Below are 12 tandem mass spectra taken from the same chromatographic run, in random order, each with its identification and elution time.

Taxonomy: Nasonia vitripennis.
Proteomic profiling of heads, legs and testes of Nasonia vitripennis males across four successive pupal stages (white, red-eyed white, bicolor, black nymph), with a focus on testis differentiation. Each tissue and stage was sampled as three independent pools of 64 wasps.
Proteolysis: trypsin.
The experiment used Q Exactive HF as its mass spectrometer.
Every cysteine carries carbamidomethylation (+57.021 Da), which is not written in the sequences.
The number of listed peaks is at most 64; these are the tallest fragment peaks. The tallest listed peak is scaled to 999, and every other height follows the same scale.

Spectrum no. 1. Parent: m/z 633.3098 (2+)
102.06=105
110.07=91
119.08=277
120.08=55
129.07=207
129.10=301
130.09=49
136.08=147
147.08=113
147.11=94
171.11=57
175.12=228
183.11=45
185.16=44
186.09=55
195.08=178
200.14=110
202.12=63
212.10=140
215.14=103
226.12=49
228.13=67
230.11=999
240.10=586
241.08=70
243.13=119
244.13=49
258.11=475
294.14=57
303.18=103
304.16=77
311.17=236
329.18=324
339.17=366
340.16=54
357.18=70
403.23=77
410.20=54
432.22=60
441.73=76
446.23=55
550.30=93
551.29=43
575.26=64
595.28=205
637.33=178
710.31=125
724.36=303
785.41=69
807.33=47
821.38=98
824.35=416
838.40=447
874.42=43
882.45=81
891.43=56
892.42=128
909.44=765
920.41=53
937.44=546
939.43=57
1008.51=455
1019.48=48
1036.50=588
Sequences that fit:
1) TQVINDYEAGR | 0.99
Labelled peaks: {"b2": 230.11, "y9": 1036.50, "y8": 937.44, "y7": 824.35, "b3": 329.18, "b3-H2O": 311.17, "y1": 175.12, "y5": 595.28, "immonium Y": 136.08, "b2-H2O": 212.10, "y6": 710.31, "immonium E": 102.06, "y3": 303.18, "a2": 202.12, "y4": 432.22, "y8-NH3": 920.41, "y9-NH3": 1019.48, "y7-NH3": 807.33}
Probably co-isolated: EQVANSSFVER (2+), giving b2 258.11, y2 304.16, b3 357.18, y3 403.23, y4 550.30, y5 637.33, y6 724.36, y7 838.40, y8 909.44, y9 1008.51
RT (min): 32.5

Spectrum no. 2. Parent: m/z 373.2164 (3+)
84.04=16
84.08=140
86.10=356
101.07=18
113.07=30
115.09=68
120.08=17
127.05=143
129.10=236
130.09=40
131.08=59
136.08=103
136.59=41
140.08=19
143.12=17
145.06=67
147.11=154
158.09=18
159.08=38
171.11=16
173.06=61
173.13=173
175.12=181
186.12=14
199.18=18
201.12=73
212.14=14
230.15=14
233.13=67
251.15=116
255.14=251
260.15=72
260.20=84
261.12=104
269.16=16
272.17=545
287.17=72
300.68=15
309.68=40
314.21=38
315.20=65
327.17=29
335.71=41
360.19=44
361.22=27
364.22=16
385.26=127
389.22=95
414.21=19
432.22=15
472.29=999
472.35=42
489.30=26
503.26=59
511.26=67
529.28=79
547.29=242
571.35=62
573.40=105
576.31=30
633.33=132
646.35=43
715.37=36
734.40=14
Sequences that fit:
1) GTKPYVSLPR | 0.99
Labelled peaks: {"y4": 472.29, "y2": 272.17, "immonium L/I": 86.10, "y2-NH3": 255.14, "b5": 547.29, "y1": 175.12, "internal SL-CO": 173.13, "immonium K-NH3": 84.08, "y3": 385.26, "internal PY": 261.12, "immonium Y": 136.08, "internal KPY": 389.22, "b5-H2O": 529.28, "internal SL": 201.12, "b3": 287.17, "internal PY-CO": 233.13, "y5": 571.35, "a2": 131.08, "internal PYV": 360.19, "b6": 646.35, "y2 2+": 136.59, "b2": 159.08, "b7-H2O": 715.37, "y1-NH3": 158.09, "b3-H2O": 269.16, "internal TK": 230.15, "internal TK-H2O": 212.14}
RT (min): 31.4

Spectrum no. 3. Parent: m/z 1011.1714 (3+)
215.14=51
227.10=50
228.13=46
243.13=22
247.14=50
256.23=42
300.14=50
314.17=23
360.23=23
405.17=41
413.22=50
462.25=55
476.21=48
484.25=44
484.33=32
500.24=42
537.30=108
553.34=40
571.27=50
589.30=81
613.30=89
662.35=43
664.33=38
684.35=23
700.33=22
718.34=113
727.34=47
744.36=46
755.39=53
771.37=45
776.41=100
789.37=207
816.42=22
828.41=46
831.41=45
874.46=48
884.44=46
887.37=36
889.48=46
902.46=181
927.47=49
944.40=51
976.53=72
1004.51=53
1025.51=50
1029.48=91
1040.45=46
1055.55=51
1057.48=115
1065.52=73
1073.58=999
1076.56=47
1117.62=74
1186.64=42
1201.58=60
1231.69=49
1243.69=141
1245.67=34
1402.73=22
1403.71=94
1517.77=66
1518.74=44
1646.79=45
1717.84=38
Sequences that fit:
1) AFADALEAIPMALAENCGLPSINSLSEVK | 0.99
Labelled peaks: {"y10": 1073.58, "b8": 789.37, "b9": 902.46, "y12": 1243.69, "b7": 718.34, "y10 2+": 537.30, "y7": 776.41, "y13": 1403.71, "b6": 589.30, "y20 2+": 1065.52, "y9": 976.53, "y14": 1517.77, "b12": 1201.58, "y4": 462.25, "internal LE-CO": 215.14, "internal PMA": 300.14, "internal AIPM": 413.22, "b5": 476.21, "a9": 874.46, "internal IN": 228.13, "b9-H2O": 884.44, "b8-H2O": 771.37, "y15": 1646.79, "internal PMALA": 484.25, "b4": 405.17, "y16": 1717.84, "internal ALE": 314.17, "internal LE": 243.13, "b7-H2O": 700.33}
RT (min): 90.7

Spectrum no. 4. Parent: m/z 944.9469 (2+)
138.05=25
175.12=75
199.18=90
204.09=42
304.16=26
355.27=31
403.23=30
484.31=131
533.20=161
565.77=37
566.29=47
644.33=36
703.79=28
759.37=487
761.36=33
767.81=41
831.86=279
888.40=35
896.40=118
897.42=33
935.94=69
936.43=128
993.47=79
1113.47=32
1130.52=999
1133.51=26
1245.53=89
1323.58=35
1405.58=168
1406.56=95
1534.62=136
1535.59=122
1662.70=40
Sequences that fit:
1) LLKECDPHSNEYVER | 0.99
Labelled peaks: {"y9": 1130.52, "b6": 759.37, "y13 2+": 831.86, "y11": 1405.58, "internal KECD": 533.20, "y12": 1534.62, "b4": 484.31, "prec-NH3 2+": 936.43, "y7": 896.40, "a2": 199.18, "y10": 1245.53, "b8": 993.47, "y1": 175.12, "prec-H2O 2+": 935.94, "y4": 566.29, "y12 2+": 767.81, "y13": 1662.70, "y9 2+": 565.77, "b5": 644.33, "b11": 1323.58, "y14 2+": 888.40, "y9-NH3": 1113.47, "b3": 355.27, "y3": 403.23, "y2": 304.16}
RT (min): 24.8

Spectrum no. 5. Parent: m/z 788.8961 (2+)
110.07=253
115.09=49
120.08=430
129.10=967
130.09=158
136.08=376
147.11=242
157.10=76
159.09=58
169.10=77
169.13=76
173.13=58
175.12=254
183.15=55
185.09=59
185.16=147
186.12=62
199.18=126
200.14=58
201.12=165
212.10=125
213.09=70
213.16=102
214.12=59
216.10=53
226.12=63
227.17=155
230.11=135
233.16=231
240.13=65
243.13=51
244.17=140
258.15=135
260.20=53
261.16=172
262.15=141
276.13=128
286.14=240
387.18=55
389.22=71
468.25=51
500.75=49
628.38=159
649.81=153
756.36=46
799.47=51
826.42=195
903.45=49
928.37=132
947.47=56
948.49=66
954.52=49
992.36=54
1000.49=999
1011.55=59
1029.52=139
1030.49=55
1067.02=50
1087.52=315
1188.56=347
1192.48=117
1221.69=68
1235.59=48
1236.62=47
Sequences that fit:
1) LFQTSPDCPVAVSR | 0.99
Labelled peaks: {"y9": 1000.49, "immonium F": 120.08, "y11": 1188.56, "y10": 1087.52, "y1": 175.12, "internal TSP": 286.14, "a2": 233.16, "b2": 261.16, "y6": 628.38, "y12-H2O 2+": 649.81, "y2": 262.15, "internal AVS": 258.15, "b3": 389.22, "internal AVS-H2O": 240.13, "y9 2+": 500.75}
RT (min): 50.9

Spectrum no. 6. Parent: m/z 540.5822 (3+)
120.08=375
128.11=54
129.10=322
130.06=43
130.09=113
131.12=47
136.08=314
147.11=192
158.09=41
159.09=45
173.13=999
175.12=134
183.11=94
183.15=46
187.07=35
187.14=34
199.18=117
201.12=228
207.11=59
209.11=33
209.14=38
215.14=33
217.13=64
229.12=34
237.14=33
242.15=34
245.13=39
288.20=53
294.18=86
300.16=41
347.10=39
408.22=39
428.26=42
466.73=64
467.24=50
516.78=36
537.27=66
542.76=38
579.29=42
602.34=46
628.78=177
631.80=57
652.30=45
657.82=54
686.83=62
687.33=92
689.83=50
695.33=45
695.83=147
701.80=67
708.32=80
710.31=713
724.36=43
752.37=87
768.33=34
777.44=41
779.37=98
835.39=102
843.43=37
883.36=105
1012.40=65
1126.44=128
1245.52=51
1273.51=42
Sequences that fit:
1) SIYGDRFEDENFK | 0.99
Labelled peaks: {"a2": 173.13, "y11 2+": 710.31, "immonium F": 120.08, "y1-H2O": 129.10, "immonium Y": 136.08, "b2": 201.12, "y1": 147.11, "y10 2+": 628.78, "y1-NH3": 130.09, "b2-H2O": 183.11, "y2": 294.18, "y11-NH3 2+": 701.80, "y4": 537.27, "y5": 652.30, "y3": 408.22, "y8 2+": 542.76}
RT (min): 46.5

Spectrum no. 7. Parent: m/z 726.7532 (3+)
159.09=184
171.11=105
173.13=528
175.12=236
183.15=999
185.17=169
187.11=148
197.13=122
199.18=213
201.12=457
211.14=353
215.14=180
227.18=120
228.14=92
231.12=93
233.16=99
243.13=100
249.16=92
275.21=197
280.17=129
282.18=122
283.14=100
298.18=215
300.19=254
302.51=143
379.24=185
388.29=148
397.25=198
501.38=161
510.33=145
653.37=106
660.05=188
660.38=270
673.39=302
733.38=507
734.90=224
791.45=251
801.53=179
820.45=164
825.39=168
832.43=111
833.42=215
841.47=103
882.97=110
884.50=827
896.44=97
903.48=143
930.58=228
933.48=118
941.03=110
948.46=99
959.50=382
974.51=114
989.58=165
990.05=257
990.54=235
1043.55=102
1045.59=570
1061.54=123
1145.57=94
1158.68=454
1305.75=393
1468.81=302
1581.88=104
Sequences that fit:
1) LSPISVLYFLDESNVILKK | 0.99
Labelled peaks: {"y15 2+": 884.50, "y9": 1045.59, "a2": 173.13, "b2": 201.12, "y10": 1158.68, "y11": 1305.75, "y12": 1468.81, "internal PISVLY": 673.39, "y17 3+ iso1": 660.38, "internal ISV": 300.19, "y13 2+": 791.45, "y12 2+": 734.90, "b3": 298.18, "internal PISV": 397.25, "y2": 275.21, "y17 3+": 660.05, "y7": 801.53, "y17 2+": 989.58, "y4": 501.38, "y3": 388.29, "internal PISVL": 510.33, "b3-H2O": 280.17, "internal ISV-H2O": 282.18, "y16 2+": 941.03, "y11 2+": 653.37, "y13": 1581.88}
RT (min): 88.0

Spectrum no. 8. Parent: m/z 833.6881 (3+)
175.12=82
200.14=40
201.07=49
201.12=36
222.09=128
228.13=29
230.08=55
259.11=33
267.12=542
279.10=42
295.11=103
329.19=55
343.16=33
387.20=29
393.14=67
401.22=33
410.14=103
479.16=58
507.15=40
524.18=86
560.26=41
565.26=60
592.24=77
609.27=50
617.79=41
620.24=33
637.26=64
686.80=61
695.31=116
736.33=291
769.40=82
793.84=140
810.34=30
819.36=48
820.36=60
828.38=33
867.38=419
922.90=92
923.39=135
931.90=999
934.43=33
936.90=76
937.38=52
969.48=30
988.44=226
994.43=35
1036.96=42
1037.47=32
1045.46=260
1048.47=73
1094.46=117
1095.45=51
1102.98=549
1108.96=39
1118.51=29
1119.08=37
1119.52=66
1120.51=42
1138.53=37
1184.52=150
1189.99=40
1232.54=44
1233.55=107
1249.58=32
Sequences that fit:
1) MYDNIEFDVNEYRDTCGTTR | 0.99
Labelled peaks: {"y15 2+": 931.90, "y18 2+": 1102.98, "a2": 267.12, "y14 2+": 867.38, "y12 2+": 736.33, "y17 2+": 1045.46, "y16 2+": 988.44, "y19 2+": 1184.52, "y13 2+": 793.84, "y15-H2O 2+ iso1": 923.39, "y18-NH3 2+": 1094.46, "y6": 695.31, "b3": 410.14, "b2": 295.11, "y15-H2O 2+": 922.90, "b4": 524.18, "y1": 175.12, "internal YDN": 393.14, "b5": 637.26, "y11 2+": 686.80, "y9 2+": 565.26, "internal DN": 230.08, "a5": 609.27, "internal YD": 279.10, "y17-NH3 2+": 1036.96, "internal NI-CO": 200.14, "b4-NH3": 507.15, "internal DNI": 343.16, "b5-NH3": 620.24, "y7": 810.34, "internal NI": 228.13}
RT (min): 64.4

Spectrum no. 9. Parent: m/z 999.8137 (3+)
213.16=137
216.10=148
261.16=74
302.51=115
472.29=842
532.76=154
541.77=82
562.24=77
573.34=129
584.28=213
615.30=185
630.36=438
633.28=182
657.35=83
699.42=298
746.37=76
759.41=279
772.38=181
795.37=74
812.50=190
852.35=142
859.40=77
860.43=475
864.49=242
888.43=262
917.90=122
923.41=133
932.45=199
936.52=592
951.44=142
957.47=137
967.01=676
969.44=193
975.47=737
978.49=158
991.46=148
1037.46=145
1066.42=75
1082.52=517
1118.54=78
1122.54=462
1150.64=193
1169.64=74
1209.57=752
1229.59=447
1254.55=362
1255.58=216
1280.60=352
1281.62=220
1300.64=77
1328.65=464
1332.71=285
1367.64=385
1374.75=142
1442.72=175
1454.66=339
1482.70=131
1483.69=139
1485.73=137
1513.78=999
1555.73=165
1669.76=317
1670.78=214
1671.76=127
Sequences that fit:
1) DRQPSPNSSLFVNTSSASFSEEGTPSLR | 0.99
Labelled peaks: {"y4": 472.29, "y11": 1209.57, "y9": 975.47, "b10": 1082.52, "b12": 1328.65, "y10": 1122.54, "b11": 1229.59, "y6": 630.36, "y13": 1367.64, "b24-H2O 2+": 1254.55, "y12": 1280.60, "y14": 1454.66, "y16": 1669.76, "y7": 759.41, "y8": 888.43, "b5": 584.28, "b9": 969.44, "b11 2+": 615.30, "b14 2+": 772.38, "b13": 1442.72, "y15": 1555.73, "b10-H2O 2+": 532.76, "internal NT": 216.10, "b9-H2O": 951.44, "y9-H2O": 957.47, "y5": 573.34, "b10 2+": 541.77, "b16 2+": 859.40, "b7": 795.37}
Probably co-isolated: YPGGDCTSDIWLADDAKN (2+), giving y2 261.16, y5 562.24, y6 633.28, y7 746.37, y8 932.45
RT (min): 68.0

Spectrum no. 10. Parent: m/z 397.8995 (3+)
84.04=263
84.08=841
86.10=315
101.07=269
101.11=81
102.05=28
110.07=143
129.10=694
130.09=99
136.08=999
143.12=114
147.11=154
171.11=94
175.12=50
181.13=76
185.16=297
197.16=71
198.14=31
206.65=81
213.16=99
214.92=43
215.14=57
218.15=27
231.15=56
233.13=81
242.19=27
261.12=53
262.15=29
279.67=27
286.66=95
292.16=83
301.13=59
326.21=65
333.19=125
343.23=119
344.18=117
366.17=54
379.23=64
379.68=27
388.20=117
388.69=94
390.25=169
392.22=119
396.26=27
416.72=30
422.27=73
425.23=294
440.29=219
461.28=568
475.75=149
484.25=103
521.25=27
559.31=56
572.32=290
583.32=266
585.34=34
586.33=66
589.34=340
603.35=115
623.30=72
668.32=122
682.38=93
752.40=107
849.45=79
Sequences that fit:
1) KLTPYQASRK | 0.99
Labelled peaks: {"immonium Y": 136.08, "immonium K-NH3": 84.08, "y1-H2O": 129.10, "y4": 461.28, "y5": 589.34, "immonium L/I": 86.10, "y7 2+": 425.23, "y5-NH3": 572.32, "immonium Q": 101.07, "immonium Q-NH3": 84.04, "b4": 440.29, "y3": 390.25, "y1": 147.11, "y8 2+": 475.75, "b3": 343.23, "prec-NH3 3+": 392.22, "b5": 603.35, "y6": 752.40, "y1-NH3": 130.09, "y5-NH3 2+": 286.66, "internal PY-CO": 233.13, "a1": 101.11, "y7": 849.45, "b4-H2O": 422.27, "b5-NH3": 586.33, "b3-NH3": 326.21, "internal LT": 215.14, "y4 2+": 231.15, "internal PY": 261.12, "b5-H2O": 585.34, "y7-NH3 2+": 416.72, "b2": 242.19}
RT (min): 11.1

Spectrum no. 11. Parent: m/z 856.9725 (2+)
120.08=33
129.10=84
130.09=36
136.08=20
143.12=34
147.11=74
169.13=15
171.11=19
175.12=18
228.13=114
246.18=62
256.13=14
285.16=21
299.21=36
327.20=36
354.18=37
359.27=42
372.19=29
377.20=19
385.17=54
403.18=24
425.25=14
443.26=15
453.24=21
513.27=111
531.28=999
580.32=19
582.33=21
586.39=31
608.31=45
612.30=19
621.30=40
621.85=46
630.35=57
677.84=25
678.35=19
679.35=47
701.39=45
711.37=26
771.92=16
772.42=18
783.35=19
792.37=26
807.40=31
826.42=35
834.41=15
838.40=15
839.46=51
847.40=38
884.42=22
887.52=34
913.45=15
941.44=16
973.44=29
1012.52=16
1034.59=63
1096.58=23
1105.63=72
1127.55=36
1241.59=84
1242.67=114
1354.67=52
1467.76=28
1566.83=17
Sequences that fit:
1) GINSVHAFSVDNILVK | 0.99
Labelled peaks: {"y11": 1242.67, "y1-H2O": 129.10, "b12": 1241.59, "y1": 147.11, "y10": 1105.63, "y9": 1034.59, "y2": 246.18, "b13": 1354.67, "b7": 679.35, "y11 2+": 621.85, "b6": 608.31, "y3": 359.27, "b12 2+": 621.30, "b4-H2O": 354.18, "y1-NH3": 130.09, "b11": 1127.55, "b8": 826.42, "y8": 887.52, "a2": 143.12, "immonium F": 120.08, "y5": 586.39, "b4": 372.19, "b14": 1467.76, "b13 2+": 677.84, "b3": 285.16, "b5-H2O": 453.24, "b2": 171.11, "b12-H2O 2+": 612.30, "a6": 580.32, "y14 2+ iso1": 772.42, "b15": 1566.83, "b10": 1012.52, "y14 2+": 771.92, "b9": 913.45}
RT (min): 67.6

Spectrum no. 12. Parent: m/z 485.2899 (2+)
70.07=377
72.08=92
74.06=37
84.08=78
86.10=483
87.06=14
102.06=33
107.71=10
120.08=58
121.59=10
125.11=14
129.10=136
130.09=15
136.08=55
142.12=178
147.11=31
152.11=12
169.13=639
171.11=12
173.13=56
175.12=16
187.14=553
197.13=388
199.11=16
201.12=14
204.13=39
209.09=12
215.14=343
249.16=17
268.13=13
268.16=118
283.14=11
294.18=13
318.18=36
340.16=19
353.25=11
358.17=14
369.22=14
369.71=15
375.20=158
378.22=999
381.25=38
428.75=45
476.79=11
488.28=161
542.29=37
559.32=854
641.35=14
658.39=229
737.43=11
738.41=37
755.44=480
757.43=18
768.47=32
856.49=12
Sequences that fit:
1) ITPVALGNGK | 0.99
Labelled peaks: {"y8 2+": 378.22, "y6": 559.32, "a2": 187.14, "immonium L/I": 86.10, "y8": 755.44, "b2-H2O": 197.13, "immonium P": 70.07, "b2": 215.14, "y7": 658.39, "y5": 488.28, "y4": 375.20, "y1-H2O": 129.10, "internal PVA": 268.16, "immonium V": 72.08, "immonium K-NH3": 84.08, "y9 2+": 428.75, "y2": 204.13, "internal PVAL": 381.25, "y8-NH3": 738.41, "y6-NH3": 542.29, "immonium T": 74.06, "y3": 318.18, "y1": 147.11, "internal TP": 199.11, "y1-NH3": 130.09, "y8-NH3 2+": 369.71, "immonium N": 87.06, "y7-NH3": 641.35, "y4-NH3": 358.17, "b3-H2O": 294.18, "internal VA": 171.11, "y9": 856.49}
RT (min): 34.1